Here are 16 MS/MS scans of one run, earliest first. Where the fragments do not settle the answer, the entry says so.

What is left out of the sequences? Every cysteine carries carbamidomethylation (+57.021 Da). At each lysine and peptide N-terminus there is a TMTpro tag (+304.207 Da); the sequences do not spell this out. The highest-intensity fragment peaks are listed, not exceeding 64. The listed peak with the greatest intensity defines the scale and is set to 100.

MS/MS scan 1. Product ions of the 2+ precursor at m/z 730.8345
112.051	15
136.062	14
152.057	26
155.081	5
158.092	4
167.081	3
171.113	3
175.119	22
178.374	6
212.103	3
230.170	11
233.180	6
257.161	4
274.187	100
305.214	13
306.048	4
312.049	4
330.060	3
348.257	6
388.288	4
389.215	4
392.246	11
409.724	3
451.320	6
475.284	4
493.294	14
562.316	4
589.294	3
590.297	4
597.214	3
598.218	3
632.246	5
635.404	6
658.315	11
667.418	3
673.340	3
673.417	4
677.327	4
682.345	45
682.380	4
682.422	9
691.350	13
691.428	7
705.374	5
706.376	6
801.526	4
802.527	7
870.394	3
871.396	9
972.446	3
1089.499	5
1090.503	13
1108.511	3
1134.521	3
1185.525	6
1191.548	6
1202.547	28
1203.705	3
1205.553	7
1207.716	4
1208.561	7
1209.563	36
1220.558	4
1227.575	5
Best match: STPDS(+79.97)AEDVR
Conf.: 99%
Modified residues: phosphorylation on S5
Error: +1.9 ppm
Explained intensity: 34%
From protein: Alpha-2-HS-glycoprotein (Ahsg, P29699)
Peptide ends: one end was not made by the enzyme
Annotated peaks: 158.092: y1-NH3; 175.119: y1; 257.161: y2-NH3; 274.187: y2; 305.214: tag ion; 389.215: y3; 392.246: b1; 475.284: b2-H2O; 493.294: b2; 589.294: y5; 658.315: y6-H3PO4; 705.374: b4; 870.394: y8-H3PO4; 1089.499: b8-H3PO4

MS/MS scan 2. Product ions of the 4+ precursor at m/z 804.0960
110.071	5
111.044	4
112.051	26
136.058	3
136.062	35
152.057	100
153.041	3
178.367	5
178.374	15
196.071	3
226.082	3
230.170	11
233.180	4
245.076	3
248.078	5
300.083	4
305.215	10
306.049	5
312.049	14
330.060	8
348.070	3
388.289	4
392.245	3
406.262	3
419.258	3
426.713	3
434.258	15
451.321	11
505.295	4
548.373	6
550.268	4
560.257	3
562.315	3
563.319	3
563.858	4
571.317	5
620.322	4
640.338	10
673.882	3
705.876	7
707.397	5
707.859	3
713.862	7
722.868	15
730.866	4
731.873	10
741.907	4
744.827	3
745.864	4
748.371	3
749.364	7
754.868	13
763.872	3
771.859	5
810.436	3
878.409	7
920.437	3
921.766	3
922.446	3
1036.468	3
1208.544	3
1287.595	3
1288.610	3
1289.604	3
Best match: EHS(+79.97)PDS(+79.97)DTYHS(+79.97)GDDKNEK
Conf.: 55%
Other candidates: EHS(+79.97)PDSDT(+79.97)YHS(+79.97)GDDKNEK (20%); EHS(+79.97)PDSDTY(+79.97)HS(+79.97)GDDKNEK (10%)
Positional isomers that this scan does not fully resolve.
From protein: Zinc finger CCCH domain-containing protein 13 (Zc3h13, E9Q784)
Annotated peaks for the leading candidate: 110.071: H immonium; 305.215: tag ion; 406.262: a1; 426.713: b5-H3PO4²⁺; 434.258: b1; 451.321: y1; 563.858: y4²⁺; 571.317: b2; 640.338: b3-H3PO4; 707.397: y7²⁺; 741.907: y8-H3PO4²⁺; 810.436: y9-H3PO4²⁺

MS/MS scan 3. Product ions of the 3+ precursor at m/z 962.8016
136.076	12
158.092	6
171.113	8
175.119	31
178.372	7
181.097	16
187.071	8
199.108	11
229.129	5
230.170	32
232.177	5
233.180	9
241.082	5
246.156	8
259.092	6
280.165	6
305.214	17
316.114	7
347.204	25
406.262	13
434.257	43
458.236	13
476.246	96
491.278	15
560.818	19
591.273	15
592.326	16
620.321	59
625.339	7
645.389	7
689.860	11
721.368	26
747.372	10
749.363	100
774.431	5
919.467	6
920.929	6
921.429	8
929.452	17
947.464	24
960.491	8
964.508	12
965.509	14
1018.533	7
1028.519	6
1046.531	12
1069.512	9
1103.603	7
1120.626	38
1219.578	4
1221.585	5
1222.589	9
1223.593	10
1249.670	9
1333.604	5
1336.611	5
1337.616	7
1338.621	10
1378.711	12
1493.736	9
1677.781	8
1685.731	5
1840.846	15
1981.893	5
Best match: EGEEPTVYS(-18.01)DDEEPKDETAR
Conf.: 80%
Other candidates: EGEEPTVYSD(-18.01)DEEPKDETAR (5%)
Positional isomers that this scan does not fully resolve.
From protein: Membrane-associated progesterone receptor component 1 (Pgrmc1, O55022)
Annotated peaks for the leading candidate: 136.076: Y immonium; 158.092: y1-NH3; 171.113: int. PT-CO; 175.119: y1; 181.097: int. PT-H2O; 187.071: int. GE; 199.108: int. PT; 229.129: y2-NH3; 241.082: int. EE-H2O; 246.156: y2; 259.092: int. EE; 305.214: tag ion; 316.114: int. GEE; 347.204: y3; 406.262: a1; 434.257: b1; 458.236: y4-H2O; 476.246: y4; 491.278: b2; 560.818: y7²⁺; 591.273: y5; 592.326: a3; 620.321: b3; 625.339: y8²⁺; 645.389: int. PKD; 689.860: y9²⁺; 721.368: a4; 747.372: y10²⁺; 749.363: b4; 774.431: int. EPKD; 919.467: a6; 920.929: y13²⁺; 921.429: y13²⁺ iso1; 929.452: b6-H2O; 947.464: b6; 1018.533: a7; 1028.519: b7-H2O; 1046.531: b7; 1069.512: y16²⁺; 1103.603: y7-NH3; 1120.626: y7; 1249.670: y8; 1378.711: y9; 1493.736: y10; 1677.781: y12; 1840.846: y13

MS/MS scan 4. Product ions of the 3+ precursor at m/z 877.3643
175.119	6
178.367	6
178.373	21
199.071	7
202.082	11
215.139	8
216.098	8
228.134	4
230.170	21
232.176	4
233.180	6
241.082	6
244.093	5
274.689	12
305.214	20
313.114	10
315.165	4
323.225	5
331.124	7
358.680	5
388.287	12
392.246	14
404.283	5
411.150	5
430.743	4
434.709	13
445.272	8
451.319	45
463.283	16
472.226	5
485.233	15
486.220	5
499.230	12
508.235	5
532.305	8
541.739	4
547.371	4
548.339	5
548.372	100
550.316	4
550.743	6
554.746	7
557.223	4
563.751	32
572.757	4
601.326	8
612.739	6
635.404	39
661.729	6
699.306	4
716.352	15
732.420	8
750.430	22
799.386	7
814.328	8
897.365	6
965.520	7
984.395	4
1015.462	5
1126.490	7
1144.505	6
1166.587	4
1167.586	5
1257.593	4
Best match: SAS(+79.97)S(+79.97)DTS(+79.97)EELNSQDSPK
Conf.: 40%
Other candidates: SAS(+79.97)S(+79.97)DT(+79.97)SEELNSQDSPK (30%); SASS(+79.97)DT(+79.97)S(+79.97)EELNSQDSPK (20%)
Positional isomers that this scan does not fully resolve.
From protein: Na(+)/H(+) exchange regulatory cofactor NHE-RF1 (Nherf1, P70441)
Annotated peaks for the leading candidate: 202.082: int. NS; 216.098: int. SQ; 228.134: int. LN; 244.093: int. QD; 274.689: y2²⁺; 305.214: tag ion; 313.114: int. SQD-H2O; 315.165: int. LNS; 331.124: int. SQD; 392.246: b1; 430.743: y5-H2O²⁺; 445.272: b2-H2O; 451.319: y1; 463.283: b2; 486.220: int. EELN; 532.305: b3-H3PO4; 548.372: y2; 635.404: y3; 699.306: b4-H3PO4; 732.420: y4-H2O; 750.430: y4; 814.328: b5-H3PO4; 965.520: y6

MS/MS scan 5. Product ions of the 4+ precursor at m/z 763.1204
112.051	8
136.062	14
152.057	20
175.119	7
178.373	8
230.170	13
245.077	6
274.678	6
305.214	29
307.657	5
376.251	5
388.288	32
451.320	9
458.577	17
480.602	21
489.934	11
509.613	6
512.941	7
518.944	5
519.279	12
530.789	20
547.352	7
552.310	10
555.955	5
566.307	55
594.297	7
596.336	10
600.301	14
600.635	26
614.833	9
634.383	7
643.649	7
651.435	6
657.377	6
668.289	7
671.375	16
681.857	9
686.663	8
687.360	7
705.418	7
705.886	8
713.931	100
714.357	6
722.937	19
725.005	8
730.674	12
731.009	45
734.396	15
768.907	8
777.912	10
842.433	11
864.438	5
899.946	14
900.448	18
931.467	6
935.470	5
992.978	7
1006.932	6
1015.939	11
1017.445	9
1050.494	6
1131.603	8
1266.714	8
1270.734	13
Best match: TARPNSEAPLS(+79.97)GSEDADDSNKLS
Conf.: 98%
Modified residues: phosphorylation on S11
Error: -0.3 ppm
Explained intensity: 29%
From protein: Eukaryotic translation initiation factor 5B (Eif5b, Q05D44)
Peptide ends: one end was not made by the enzyme
Annotated peaks: 305.214: tag ion; 530.789: b7²⁺; 566.307: b8²⁺; 614.833: b9²⁺; 634.383: int. SNK; 651.435: y3; 671.375: b10²⁺; 705.886: b11-H3PO4²⁺; 734.396: b12-H3PO4²⁺; 777.912: b13-H3PO4²⁺; 842.433: b14-H3PO4²⁺; 899.946: b15-H3PO4²⁺; 900.448: b15-H3PO4²⁺ iso1; 935.470: b16-H3PO4²⁺; 992.978: b17-H3PO4²⁺; 1050.494: b18-H3PO4²⁺; 1131.603: b8

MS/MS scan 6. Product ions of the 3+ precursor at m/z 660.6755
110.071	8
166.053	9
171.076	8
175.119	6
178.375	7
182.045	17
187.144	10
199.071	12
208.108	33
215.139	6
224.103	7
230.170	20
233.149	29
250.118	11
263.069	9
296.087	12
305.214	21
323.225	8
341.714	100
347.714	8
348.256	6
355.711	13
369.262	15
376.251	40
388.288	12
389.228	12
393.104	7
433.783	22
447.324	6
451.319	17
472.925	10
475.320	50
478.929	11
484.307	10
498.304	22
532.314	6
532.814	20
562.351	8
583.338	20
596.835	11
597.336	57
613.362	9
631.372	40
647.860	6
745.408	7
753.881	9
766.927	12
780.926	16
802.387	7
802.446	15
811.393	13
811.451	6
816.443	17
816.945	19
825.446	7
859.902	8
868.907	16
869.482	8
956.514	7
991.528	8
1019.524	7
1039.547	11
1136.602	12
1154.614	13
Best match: AVSS(+79.97)PPTSPRPGSAATI
Conf.: 98%
Modified residues: phosphorylation on S4
Error: -0.1 ppm
Explained intensity: 27%
From protein: Signal recognition particle subunit SRP72 (Srp72, F8VQC1)
Peptide ends: one end was not made by the enzyme
Annotated peaks: 215.139: y2-H2O; 233.149: y2; 305.214: tag ion; 348.256: a1; 376.251: b1; 447.324: a2; 475.320: b2; 562.351: b3; 631.372: b4-H3PO4; 825.446: b15-H3PO4²⁺; 869.482: y9; 956.514: y10; 1039.547: y11-H2O; 1136.602: y12-H2O; 1154.614: y12

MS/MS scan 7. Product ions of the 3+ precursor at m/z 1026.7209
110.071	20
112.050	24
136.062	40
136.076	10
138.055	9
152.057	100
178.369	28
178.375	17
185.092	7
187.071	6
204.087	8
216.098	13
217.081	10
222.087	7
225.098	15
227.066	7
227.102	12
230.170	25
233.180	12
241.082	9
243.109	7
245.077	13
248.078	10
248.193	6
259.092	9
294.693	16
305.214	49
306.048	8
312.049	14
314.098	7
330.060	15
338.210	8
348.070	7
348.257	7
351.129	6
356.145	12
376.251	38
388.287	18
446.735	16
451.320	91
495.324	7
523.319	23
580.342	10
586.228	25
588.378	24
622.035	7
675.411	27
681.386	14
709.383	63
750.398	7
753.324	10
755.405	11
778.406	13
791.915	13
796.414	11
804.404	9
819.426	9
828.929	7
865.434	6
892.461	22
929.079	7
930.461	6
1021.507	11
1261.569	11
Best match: AFGESS(+79.97)T(+79.97)ES(+79.97)DEDEEEGCSHK
Conf.: 70%
Other candidates: AFGES(+79.97)ST(+79.97)ES(+79.97)DEDEEEGCSHK (5%); something unlisted (25%)
Positional isomers that this scan does not fully resolve.
Annotated peaks for the leading candidate: 110.071: H immonium; 294.693: y2²⁺; 305.214: tag ion; 338.210: y3²⁺; 348.257: a1; 376.251: b1; 446.735: y5²⁺; 451.320: y1; 495.324: a2; 523.319: b2; 580.342: b3; 588.378: y2; 675.411: y3; 681.386: a4; 709.383: b4; 753.324: y10-H2O²⁺; 778.406: b5-H2O; 796.414: b5; 865.434: b6-H3PO4; 892.461: y5; 1021.507: y6; 1261.569: y8-H2O

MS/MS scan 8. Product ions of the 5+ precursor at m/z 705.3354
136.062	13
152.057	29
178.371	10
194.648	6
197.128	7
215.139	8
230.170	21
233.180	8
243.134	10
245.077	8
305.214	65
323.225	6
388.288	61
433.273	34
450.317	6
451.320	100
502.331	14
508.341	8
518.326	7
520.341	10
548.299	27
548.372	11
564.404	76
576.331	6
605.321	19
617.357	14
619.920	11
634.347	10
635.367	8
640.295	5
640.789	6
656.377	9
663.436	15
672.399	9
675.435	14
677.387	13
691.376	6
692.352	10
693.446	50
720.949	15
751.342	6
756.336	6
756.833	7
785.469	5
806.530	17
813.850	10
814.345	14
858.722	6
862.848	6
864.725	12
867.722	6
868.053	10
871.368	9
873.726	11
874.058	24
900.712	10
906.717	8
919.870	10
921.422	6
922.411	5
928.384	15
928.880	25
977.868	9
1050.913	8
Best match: QN(+0.98)GSNDS(+79.97)DRYSDNDEDSKIELK
Conf.: 90%
Modified residues: deamidation on N2 and phosphorylation on S7
Error: -6.0 ppm
Explained intensity: 61%
From protein: Lamina-associated polypeptide 2, isoforms beta/delta/epsilon/gamma (Tmpo, Q61029)
Annotated peaks: 215.139: int. IE-CO; 243.134: int. IE; 245.077: int. DE; 305.214: tag ion; 433.273: b1; 451.320: y1; 502.331: int. SK-H2O; 520.341: int. SK; 548.299: b2; 564.404: y2; 605.321: b3; 617.357: int. DSK-H2O; 619.920: y5²⁺; 635.367: int. DSK; 663.436: y6²⁺; 675.435: y3-H2O; 692.352: b4; 693.446: y3; 720.949: y7²⁺; 756.336: b11-H3PO4²⁺; 756.833: b11-H3PO4²⁺ iso1; 785.469: y8²⁺; 806.530: y4; 813.850: b12-H3PO4²⁺; 814.345: b12-H3PO4²⁺ iso1; 921.422: b6; 928.384: b14-H3PO4²⁺; 928.880: b14-H3PO4²⁺ iso1

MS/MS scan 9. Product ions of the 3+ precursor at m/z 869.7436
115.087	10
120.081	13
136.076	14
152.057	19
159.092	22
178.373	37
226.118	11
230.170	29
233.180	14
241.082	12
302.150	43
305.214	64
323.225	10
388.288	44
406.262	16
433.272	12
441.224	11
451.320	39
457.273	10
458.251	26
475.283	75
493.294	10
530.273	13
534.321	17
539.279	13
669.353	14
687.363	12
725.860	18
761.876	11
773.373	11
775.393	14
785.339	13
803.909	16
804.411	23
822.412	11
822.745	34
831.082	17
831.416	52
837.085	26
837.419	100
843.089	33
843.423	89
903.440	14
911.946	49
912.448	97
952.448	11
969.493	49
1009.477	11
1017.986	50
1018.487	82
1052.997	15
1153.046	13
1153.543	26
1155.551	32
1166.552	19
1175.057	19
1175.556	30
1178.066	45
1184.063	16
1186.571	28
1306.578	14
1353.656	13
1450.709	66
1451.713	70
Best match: TS(+79.97)PDSERPPASEPVWERPW
Conf.: 99%
Modified residues: phosphorylation on S2
Error: -1.4 ppm
Explained intensity: 50%
From protein: WASH complex subunit 2 (Washc2, Q6PGL7)
Peptide ends: one end was not made by the enzyme
Annotated peaks: 159.092: W immonium; 302.150: y2; 305.214: tag ion; 406.262: b1; 441.224: y3-NH3; 458.251: y3; 475.283: b2-H3PO4; 530.273: b7-H3PO4²⁺; 687.363: b4-H3PO4; 725.860: y12²⁺; 773.373: y5; 785.339: b4; 803.909: y13²⁺; 804.411: y13²⁺ iso1; 837.085: p-H3PO4³⁺; 903.440: b6-H3PO4; 911.946: y15²⁺; 912.448: y15²⁺ iso1; 969.493: y7; 1009.477: y17-NH3²⁺; 1017.986: y17²⁺; 1018.487: y17²⁺ iso1; 1153.543: b17²⁺; 1353.656: y11; 1450.709: y12; 1451.713: y12 iso1

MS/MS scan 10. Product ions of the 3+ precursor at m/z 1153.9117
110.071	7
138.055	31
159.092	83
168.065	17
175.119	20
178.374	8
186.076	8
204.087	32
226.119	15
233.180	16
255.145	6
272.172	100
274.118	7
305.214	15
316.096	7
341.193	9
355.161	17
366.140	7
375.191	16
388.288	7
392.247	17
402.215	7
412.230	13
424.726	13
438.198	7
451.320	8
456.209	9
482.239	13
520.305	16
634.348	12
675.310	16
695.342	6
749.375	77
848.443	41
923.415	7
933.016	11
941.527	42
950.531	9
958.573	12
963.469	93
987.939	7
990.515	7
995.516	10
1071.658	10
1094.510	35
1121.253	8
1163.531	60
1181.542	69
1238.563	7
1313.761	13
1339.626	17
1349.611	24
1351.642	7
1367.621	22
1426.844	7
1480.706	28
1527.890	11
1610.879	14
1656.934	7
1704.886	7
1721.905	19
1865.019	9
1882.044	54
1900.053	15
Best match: SQNDVDMSWIPQETLNQINKAS(+79.97)PR
Conf.: 99%
Modified residues: phosphorylation on S22
Error: -0.5 ppm
Explained intensity: 74%
From protein: Translocon-associated protein subunit alpha (Ssr1, Q9CY50)
Peptide ends: one end was not made by the enzyme
Annotated peaks: 159.092: W immonium; 175.119: y1; 226.119: int. PQ; 255.145: y2-NH3; 272.172: y2; 274.118: int. SW; 305.214: tag ion; 341.193: y3-H3PO4; 355.161: int. PQE; 392.247: b1; 412.230: y4-H3PO4; 456.209: int. PQET; 520.305: b2; 634.348: b3; 749.375: b4; 848.443: b5; 941.527: y14-H3PO4²⁺; 958.573: y6-H3PO4; 963.469: b6; 990.515: y14²⁺; 1071.658: y7-H3PO4; 1094.510: b7; 1121.253: p-H3PO4³⁺; 1163.531: b8-H2O; 1181.542: b8; 1313.761: y9-H3PO4; 1339.626: a9; 1349.611: b9-H2O; 1367.621: b9; 1426.844: y10-H3PO4; 1480.706: b10; 1527.890: y11-H3PO4; 1656.934: y12-H3PO4; 1882.044: y14-H3PO4

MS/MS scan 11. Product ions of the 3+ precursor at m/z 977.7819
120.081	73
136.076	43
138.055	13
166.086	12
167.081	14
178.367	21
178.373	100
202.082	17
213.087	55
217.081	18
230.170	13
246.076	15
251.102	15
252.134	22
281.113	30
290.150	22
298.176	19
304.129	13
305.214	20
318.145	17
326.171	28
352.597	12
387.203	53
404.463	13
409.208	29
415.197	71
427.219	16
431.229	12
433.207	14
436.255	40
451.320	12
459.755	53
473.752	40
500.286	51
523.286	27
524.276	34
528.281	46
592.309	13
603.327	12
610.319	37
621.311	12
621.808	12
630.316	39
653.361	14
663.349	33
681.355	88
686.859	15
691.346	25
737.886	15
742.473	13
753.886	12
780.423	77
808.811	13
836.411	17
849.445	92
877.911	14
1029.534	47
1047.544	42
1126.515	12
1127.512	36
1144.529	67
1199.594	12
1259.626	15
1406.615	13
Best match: MSSAVS(+79.97)PTPDITSEPPGYIYSSNF
Conf.: 90%
Modified residues: phosphorylation on S6
Error: -0.6 ppm
Explained intensity: 52%
Peptide ends: one end was not made by the enzyme
Annotated peaks: 120.081: F immonium; 136.076: Y immonium; 166.086: y1; 252.134: int. PPG; 305.214: tag ion; 318.145: int. PGY; 326.171: int. PDI; 415.197: int. PPGY; 427.219: int. TPDI; 431.229: int. PGYI; 436.255: b1; 523.286: b2; 528.281: int. PPGYI; 592.309: b3-H2O; 610.319: b3; 653.361: a4; 663.349: b4-H2O; 681.355: b4; 691.346: int. PPGYIY; 780.423: b5; 849.445: b6-H3PO4; 1047.544: b8-H3PO4; 1126.515: y10-H2O; 1127.512: b8-H2O; 1144.529: y10; 1259.626: b10-H3PO4

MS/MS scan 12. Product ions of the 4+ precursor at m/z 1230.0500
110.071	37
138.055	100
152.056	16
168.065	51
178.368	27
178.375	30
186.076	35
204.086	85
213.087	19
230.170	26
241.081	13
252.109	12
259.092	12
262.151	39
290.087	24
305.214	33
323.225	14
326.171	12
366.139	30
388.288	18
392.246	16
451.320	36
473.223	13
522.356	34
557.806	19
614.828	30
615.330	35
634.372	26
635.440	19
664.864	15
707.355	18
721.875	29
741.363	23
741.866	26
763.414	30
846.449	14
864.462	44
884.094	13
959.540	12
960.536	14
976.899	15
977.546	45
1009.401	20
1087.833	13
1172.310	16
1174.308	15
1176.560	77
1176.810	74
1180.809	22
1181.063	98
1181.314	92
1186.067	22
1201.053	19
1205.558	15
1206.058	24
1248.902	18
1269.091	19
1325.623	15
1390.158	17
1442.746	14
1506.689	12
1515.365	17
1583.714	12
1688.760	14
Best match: SLEETLHNVDLSS(+79.97)DDELPRDEEALEDS(+79.97)AEEKMEESR isolated at M+2
Conf.: 50%
Other candidates: SLEETLHNVDLS(+79.97)SDDELPRDEEALEDS(+79.97)AEEKMEESR isolated at M+2 (35%); something unlisted (15%)
Positional isomers that this scan does not fully resolve.
Annotated peaks for the leading candidate: 110.071: H immonium; 252.109: y4-NH3²⁺; 262.151: y2; 305.214: tag ion; 392.246: b1; 473.223: int. LEET; 557.806: b7²⁺; 614.828: b8²⁺; 615.330: b8²⁺ iso1; 634.372: b3; 721.875: b10²⁺; 741.363: y10-H3PO4²⁺; 741.866: y10-H3PO4²⁺ iso1; 763.414: b4; 846.449: b5-H2O; 864.462: b5; 959.540: b6-H2O; 960.536: b6-H2O iso1; 977.546: b6; 1325.623: b20²⁺; 1442.746: b10

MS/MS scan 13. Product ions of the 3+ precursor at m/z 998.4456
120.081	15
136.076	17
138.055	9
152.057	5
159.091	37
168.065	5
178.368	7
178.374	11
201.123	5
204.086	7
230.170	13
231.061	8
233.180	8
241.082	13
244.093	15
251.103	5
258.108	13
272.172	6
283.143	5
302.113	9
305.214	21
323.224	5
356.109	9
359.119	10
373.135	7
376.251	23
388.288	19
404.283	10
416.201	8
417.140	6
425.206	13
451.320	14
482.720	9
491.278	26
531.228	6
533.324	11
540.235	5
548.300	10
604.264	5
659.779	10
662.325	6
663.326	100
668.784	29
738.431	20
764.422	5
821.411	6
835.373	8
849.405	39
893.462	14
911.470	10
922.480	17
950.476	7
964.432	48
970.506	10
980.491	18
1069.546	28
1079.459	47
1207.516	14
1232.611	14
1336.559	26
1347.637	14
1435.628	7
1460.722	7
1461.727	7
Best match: ADGDWDDQEVLDYFS(+79.97)DKESA
Conf.: 95%
Modified residues: phosphorylation on S15
Error: +0.0 ppm
Explained intensity: 65%
From protein: Bcl-2-associated transcription factor 1 (Bclaf1, Q8K019)
Peptide ends: one end was not made by the enzyme
Annotated peaks: 120.081: F immonium; 136.076: Y immonium; 159.091: W immonium; 231.061: int. DD; 244.093: int. DQ; 258.108: int. QE; 302.113: int. DW; 305.214: tag ion; 359.119: int. DDQ; 373.135: int. DQE; 376.251: b1; 417.140: int. DWD; 491.278: b2; 548.300: b3; 663.326: b4; 738.431: y4; 821.411: a5; 849.405: b5; 922.480: y6-H3PO4; 964.432: b6; 1069.546: y7-H3PO4; 1079.459: b7; 1207.516: b8; 1232.611: y8-H3PO4; 1336.559: b9; 1347.637: y9-H3PO4; 1435.628: b10; 1460.722: y10-H3PO4; 1461.727: y10-H3PO4 iso1

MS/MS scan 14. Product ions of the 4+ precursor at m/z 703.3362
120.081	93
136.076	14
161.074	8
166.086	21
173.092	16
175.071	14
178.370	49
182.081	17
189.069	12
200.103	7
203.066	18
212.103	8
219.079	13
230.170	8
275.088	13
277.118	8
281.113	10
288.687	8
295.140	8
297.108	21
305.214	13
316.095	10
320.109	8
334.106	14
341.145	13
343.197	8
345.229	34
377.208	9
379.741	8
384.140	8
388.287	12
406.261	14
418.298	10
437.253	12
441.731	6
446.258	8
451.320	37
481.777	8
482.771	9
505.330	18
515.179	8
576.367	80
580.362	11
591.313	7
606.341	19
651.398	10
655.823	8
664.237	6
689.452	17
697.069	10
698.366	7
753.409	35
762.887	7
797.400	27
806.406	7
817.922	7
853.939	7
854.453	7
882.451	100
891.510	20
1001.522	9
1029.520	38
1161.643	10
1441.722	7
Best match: TVAISDAAQLPQDYCTT(+79.97)PGGTLF
Conf.: 45%
Other candidates: TVAISDAAQLPQDY(+79.97)CTTPGGTLF (35%); TVAISDAAQLPQDYCT(+79.97)TPGGTLF (10%)
Positional isomers that this scan does not fully resolve.
From protein: Eukaryotic translation initiation factor 4E-binding protein 2 (Eif4ebp2, P70445)
Annotated peaks for the leading candidate: 120.081: F immonium; 136.076: Y immonium; 166.086: y1; 212.103: int. PGG; 305.214: tag ion; 341.145: int. PQD; 406.261: b1; 505.330: b2; 576.367: b3; 591.313: y6; 664.237: int. PQDYC; 689.452: b4; 891.510: b6; 1161.643: b9

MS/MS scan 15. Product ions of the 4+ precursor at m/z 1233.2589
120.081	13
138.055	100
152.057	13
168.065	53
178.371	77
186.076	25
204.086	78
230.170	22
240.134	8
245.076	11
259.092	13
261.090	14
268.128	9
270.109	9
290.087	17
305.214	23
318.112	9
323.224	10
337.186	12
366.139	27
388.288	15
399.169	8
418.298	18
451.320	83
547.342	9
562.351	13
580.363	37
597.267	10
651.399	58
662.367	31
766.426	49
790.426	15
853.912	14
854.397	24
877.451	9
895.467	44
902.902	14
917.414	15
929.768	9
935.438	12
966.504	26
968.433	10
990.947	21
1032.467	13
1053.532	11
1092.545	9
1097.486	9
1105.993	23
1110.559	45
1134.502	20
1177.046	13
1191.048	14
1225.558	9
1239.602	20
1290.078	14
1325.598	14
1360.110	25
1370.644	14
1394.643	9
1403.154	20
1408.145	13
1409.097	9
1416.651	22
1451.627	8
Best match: LEDQMQEDREEGS(+79.97)FTEGLS(+79.97)EAS(+79.97)LPS(+79.97)GLMEGSAEDAEK
Conf.: 95%
Modified residues: phosphorylation on S13, phosphorylation on S19, phosphorylation on S22 and phosphorylation on S25
Error: -0.9 ppm
Explained intensity: 51%
From protein: Caveolae-associated protein 2 (Cavin2, Q63918)
Annotated peaks: 120.081: F immonium; 245.076: int. ED; 259.092: int. EE; 261.090: int. ME; 305.214: tag ion; 318.112: int. MEG; 418.298: b1; 451.320: y1; 547.342: b2; 562.351: y2-H2O; 580.363: y2; 651.399: y3; 662.367: b3; 766.426: y4; 790.426: b4; 853.912: y14-H3PO4²⁺; 854.397: b11²⁺; 877.451: y5-H2O; 895.467: y5; 902.902: y14²⁺; 917.414: b13-H3PO4²⁺; 966.504: y6; 990.947: b14-H3PO4²⁺; 1053.532: y7; 1092.545: y8-H2O; 1105.993: b16-H3PO4²⁺; 1110.559: y8; 1134.502: b17-H3PO4²⁺; 1191.048: b18-H3PO4²⁺; 1239.602: y9; 1370.644: y10

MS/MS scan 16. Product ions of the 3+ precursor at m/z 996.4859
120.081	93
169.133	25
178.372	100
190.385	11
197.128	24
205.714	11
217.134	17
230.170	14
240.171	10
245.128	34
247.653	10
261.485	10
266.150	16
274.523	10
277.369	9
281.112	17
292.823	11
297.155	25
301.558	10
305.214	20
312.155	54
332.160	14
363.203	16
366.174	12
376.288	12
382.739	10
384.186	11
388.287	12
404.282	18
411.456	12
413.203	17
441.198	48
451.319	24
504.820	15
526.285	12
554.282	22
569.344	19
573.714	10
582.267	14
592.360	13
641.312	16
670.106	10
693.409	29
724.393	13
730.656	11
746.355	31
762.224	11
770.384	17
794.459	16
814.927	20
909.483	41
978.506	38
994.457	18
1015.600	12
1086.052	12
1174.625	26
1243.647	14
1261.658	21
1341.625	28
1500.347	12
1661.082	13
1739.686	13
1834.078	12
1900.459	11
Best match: VSTTTDS(+79.97)PVSPAQAASPFIPVDELSS
Conf.: 80%
Other candidates: VSTTTDSPVS(+79.97)PAQAASPFIPVDELSS (10%)
Positional isomers that this scan does not fully resolve.
From protein: P2R1A-PPP2R2A-interacting phosphatase regulator 1 (Pabir1, Q9DB52)
Annotated peaks for the leading candidate: 120.081: F immonium; 297.155: int. PAQ; 305.214: tag ion; 312.155: int. PVD; 332.160: int. SPF; 376.288: a1; 384.186: int. SPAQ; 404.282: b1; 441.198: int. PVDE; 554.282: int. PVDEL; 592.360: b3; 641.312: int. PVDELS; 693.409: b4; 746.355: y7; 794.459: b5; 909.483: b6; 978.506: b7-H3PO4; 1174.625: b9-H3PO4; 1261.658: b10-H3PO4; 1341.625: b10-H2O

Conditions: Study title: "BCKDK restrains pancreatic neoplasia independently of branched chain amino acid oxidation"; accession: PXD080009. Origin (species): Mus musculus. Mouse pancreas tissue from a KRAS G12D PanIN model was analysed to study the role of BCKDK and BCKDH complex loss in pancreatic neoplasia. Phosphopeptides were enriched and quantified with TMT 16-plex labelling. Conditions of this sample: material: pancreas tissue; extract: phosphopeptide enrichment (Fe-NTA). Proteins were digested with trypsin. Which instrument and fragmentation? Orbitrap Fusion Lumos and HCD.